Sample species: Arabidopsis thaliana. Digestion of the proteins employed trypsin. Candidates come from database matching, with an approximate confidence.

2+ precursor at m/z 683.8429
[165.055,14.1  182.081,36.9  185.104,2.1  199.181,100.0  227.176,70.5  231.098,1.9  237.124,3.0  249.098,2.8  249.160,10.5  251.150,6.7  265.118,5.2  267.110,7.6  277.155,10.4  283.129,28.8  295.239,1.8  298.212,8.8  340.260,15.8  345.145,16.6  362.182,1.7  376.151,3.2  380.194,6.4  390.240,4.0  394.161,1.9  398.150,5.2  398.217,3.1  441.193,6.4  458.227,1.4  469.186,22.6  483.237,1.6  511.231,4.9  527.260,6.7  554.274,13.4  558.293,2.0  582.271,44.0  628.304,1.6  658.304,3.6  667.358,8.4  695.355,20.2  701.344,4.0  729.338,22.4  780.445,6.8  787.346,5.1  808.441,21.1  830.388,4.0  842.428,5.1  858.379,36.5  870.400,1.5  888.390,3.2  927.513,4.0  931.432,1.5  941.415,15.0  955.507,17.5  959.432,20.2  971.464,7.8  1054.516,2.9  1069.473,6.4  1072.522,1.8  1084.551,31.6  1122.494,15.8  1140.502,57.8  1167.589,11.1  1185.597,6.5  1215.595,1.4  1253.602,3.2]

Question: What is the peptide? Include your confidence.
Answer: LIAMEHLFETY 0.99

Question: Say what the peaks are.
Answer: 182.08 -> y1, 283.13 -> y2, 1069.47 -> y8, 1140.50 -> y9, 227.18 -> b2, 298.21 -> b3, 558.29 -> b5, 695.36 -> b6, 808.44 -> b7, 955.51 -> b8, 1084.55 -> b9, 1185.60 -> b10, 265.12 -> y2-H2O, 394.16 -> y3-H2O, 1122.49 -> y9-H2O, 1167.59 -> b10-H2O, 199.18 -> a2, 667.36 -> a6, 780.45 -> a7, 927.51 -> a8, 231.10 -> internal ET, 249.10 -> internal EH-H2O, 251.15 -> internal HL, 267.11 -> internal EH, 362.18 -> internal EHL-H2O, 380.19 -> internal EHL, 398.15 -> internal MEH, 398.22 -> internal HLF, 469.19 -> internal AMEH, 511.23 -> internal MEHL, 527.26 -> internal EHLF

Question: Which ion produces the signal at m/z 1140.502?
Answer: m/z 1140.502 is assigned as y9, that is, the last 9 residues (AMEHLFETY), charge 1+.

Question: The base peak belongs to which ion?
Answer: m/z: 199.181 | Ion: a2 | Description: the first 2 residues (LI), charge 1+, minus CO

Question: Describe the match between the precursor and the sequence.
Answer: The theoretical value, m/z 683.8392, yields a relative error of +5.4 ppm.

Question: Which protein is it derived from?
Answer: Probable alpha,alpha-trehalose-phosphate synthase [UDP-forming] 8 (TPS8, Q0WUI9), residues 351 to 361 (other genes whose proteins hold it: 3).